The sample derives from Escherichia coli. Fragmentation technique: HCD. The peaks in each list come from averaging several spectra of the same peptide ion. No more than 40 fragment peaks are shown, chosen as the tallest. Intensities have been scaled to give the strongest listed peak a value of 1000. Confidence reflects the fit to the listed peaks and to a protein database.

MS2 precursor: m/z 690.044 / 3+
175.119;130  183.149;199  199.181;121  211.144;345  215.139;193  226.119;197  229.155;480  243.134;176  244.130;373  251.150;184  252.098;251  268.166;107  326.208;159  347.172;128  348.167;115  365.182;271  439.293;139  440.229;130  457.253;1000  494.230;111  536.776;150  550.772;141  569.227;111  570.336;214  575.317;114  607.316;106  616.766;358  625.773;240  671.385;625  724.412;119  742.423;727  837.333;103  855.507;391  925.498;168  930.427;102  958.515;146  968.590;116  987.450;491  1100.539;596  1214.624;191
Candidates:
#1 LADTHTQYGILLATLPQGR, probability 99%
Modifications: none; Chemical formula: C92H150N26O28; Stretches of unproven order: L1-Y8, P16-G18
Assigned peaks: 175.119: y1 | 183.149: internal LP-CO | 211.144: internal LP | 215.139: internal TL | 226.119: internal PQ | 440.229: y4-NH3 | 457.253: y4 | 494.230: b9^2 | 550.772: b10^2 | 570.336: y5 | 607.316: b11^2 | 671.385: y6 | 724.412: y7-H2O | 742.423: y7 | 855.507: y8 | 930.427: b8 | 968.590: y9 | 987.450: b9 | 1100.539: b10